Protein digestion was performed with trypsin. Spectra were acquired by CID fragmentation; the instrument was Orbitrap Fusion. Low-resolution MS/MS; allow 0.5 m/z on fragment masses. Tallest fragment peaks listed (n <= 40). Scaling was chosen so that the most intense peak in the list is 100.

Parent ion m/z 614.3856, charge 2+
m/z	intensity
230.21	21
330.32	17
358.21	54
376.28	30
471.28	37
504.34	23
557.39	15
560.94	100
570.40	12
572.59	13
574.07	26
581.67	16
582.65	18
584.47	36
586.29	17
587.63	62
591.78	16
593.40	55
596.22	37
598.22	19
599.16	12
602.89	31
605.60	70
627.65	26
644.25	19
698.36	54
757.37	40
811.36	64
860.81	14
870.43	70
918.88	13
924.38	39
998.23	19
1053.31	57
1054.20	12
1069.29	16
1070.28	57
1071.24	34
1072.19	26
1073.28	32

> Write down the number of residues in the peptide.
8 residues in total.

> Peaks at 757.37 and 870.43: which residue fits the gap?
The step is 113.06; leucine or isoleucine (L/I) has residue mass 113.08 and matches it.

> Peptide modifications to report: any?
Yes, the peptide is modified: a TMT 6/10/11-plex tag on the N-terminus.

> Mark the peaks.
644.25 [y5+] | 757.37 [y6+] | 870.43 [y7+] | 358.21 [b1+] | 471.28 [b2+] | 584.47 [b3+] | 698.36 [b4+] | 811.36 [b5+] | 924.38 [b6+] | 330.32 [a1+] | 605.60 [parent-H2O++]

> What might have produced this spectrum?
[+229.1629]-QILNIIER
Certainty: confident, 99%